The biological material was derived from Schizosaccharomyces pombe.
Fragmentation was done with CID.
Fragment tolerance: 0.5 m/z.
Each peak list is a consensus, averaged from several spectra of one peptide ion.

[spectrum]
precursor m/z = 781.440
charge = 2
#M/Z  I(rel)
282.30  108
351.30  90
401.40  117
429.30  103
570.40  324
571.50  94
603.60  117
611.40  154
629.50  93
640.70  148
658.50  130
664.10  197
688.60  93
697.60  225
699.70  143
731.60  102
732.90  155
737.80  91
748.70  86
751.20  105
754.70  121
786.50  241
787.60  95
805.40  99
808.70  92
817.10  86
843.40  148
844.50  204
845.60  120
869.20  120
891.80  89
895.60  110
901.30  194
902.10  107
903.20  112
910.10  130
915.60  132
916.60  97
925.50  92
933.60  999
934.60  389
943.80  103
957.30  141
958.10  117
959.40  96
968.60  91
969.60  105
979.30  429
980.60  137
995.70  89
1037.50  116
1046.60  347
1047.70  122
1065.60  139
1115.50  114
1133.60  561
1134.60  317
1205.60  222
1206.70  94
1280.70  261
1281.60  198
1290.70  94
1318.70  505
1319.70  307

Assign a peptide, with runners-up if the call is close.
PALFSLFSEGRLPK
Estimated probability: 99%

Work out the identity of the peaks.
y5: 570.40
y7: 786.50
y8: 933.60
y9: 1046.60
y10: 1133.60
y11: 1280.70
y12^2: 697.60
y13^2: 732.90
b3: 282.30
b4: 429.30
b6: 629.50
b11: 1205.60
b12: 1318.70
b6-18: 611.40
a12: 1290.70
y5 isotope: 571.50
y7 isotope: 787.60
y8 isotope: 934.60
y9 isotope: 1047.70
y10 isotope: 1134.60
b11 isotope: 1206.70
y11 isotope: 1281.60
b12 isotope: 1319.70

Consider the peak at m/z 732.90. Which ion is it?
The peak at m/z 732.90 is y13^2: the last 13 residues (ALFSLFSEGRLPK), charge 2+.

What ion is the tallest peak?
At m/z 933.60 the ion is y8, which denotes the last 8 residues (FSEGRLPK), charge 1+.